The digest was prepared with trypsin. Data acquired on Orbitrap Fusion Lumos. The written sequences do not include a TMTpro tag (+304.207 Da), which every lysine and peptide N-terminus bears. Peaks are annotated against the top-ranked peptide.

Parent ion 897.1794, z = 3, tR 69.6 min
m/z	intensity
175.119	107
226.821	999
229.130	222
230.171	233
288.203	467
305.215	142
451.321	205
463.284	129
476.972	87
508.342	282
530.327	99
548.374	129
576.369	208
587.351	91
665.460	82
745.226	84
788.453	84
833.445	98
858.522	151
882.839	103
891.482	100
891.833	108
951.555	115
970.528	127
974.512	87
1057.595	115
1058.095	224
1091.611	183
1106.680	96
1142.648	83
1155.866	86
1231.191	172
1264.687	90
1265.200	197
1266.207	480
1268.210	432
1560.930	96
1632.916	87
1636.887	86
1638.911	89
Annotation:
m/z 451.321: y1
m/z 508.342: y2
m/z 858.522: y10^2
m/z 951.555: y12^2
m/z 1057.595: y14^2
m/z 1142.648: y16^2
m/z 463.284: b2
m/z 576.369: b3
m/z 788.453: b5
m/z 974.512: b7
m/z 1091.611: b15^2
m/z 548.374: a3
m/z 305.215: intact tag
m/z 1058.095: y14^2 isotope
ID: TGIPDADKVNIQIADGK + a sodium ion in place of a proton (+21.982 Da) (site open) (prob. 40%)
Measured neutral mass: 2688.516 Da